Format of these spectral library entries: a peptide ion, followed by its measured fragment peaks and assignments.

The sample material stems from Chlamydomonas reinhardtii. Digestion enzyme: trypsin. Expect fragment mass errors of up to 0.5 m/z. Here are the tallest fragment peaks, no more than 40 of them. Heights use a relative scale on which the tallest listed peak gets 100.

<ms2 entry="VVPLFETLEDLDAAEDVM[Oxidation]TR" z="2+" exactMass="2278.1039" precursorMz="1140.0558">
<Mz>423.1 637.3 766.4 837.3 899.4 908.4 909.5 1005.2 1023.4 1024.5 1028.6 1031.9 1032.5 1040.9 1041.6 1063.4 1069.3 1072.5 1103.5 1104.5 1112.7 1113.6 1115.8 1121.7 1122.6 1251.5 1252.5 1256.7 1257.7 1371.7 1380.6 1381.6 1442.7 1443.7 1513.8 1514.7 1594.7 1642.8 1856.9 1857.9</Mz>
<abundance>11 25 41 40 19 38 13 12 57 19 22 25 17 73 77 12 13 14 12 21 24 41 15 96 100 35 12 23 14 18 36 17 20 14 23 12 17 24 16 13</abundance>
<assignment>"y3" "y5" "y6" "y7" "b8" "y8" "y8 13C" "" "y9" "y9 13C" "b9" "" "" "y18++" "" "" "" "" "" "" "" "" "" "" "" "y11" "y11 13C" "b11" "b11 13C" "b12" "y12" "y12 13C" "b13" "b13 13C" "b14" "b14 13C" "y14" "b15" "b17" "b17 13C"</assignment>
</ms2>
Conf.: 0.99